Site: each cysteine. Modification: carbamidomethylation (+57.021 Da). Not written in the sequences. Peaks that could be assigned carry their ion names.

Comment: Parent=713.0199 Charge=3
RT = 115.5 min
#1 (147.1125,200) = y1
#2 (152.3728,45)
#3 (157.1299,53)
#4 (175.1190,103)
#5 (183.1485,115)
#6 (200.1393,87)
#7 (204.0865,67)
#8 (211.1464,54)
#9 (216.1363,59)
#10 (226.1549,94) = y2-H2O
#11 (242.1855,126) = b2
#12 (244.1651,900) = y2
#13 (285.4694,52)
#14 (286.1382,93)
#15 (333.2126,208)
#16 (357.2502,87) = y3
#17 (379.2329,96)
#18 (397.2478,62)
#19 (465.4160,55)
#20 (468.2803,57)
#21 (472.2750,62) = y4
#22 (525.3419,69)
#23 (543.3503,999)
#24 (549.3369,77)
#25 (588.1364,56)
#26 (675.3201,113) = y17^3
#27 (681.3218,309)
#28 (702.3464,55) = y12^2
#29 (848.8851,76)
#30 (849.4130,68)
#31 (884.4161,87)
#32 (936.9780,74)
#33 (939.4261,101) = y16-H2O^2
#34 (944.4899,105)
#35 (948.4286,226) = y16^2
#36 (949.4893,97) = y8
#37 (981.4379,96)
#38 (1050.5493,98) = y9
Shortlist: {"IKEAYESHETTYNVDLPK": 0.90}
Error: +0.2 ppm
Matched intensity: 40%
Backbone bonds with an ion: 9 of 17
Precursor neutral mass: 2136.038 Da
Order taken from the database: E3-E6, S7-E9, T11-V14

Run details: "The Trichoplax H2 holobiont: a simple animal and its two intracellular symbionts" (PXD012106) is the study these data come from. Species sampled: Trichoplax sp. H2. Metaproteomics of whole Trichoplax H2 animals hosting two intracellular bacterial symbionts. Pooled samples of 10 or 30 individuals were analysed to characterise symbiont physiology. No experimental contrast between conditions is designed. The sample: material: whole animals. Digestion of the proteins employed trypsin. The instrument in this experiment was Q Exactive; ions were fragmented by HCD.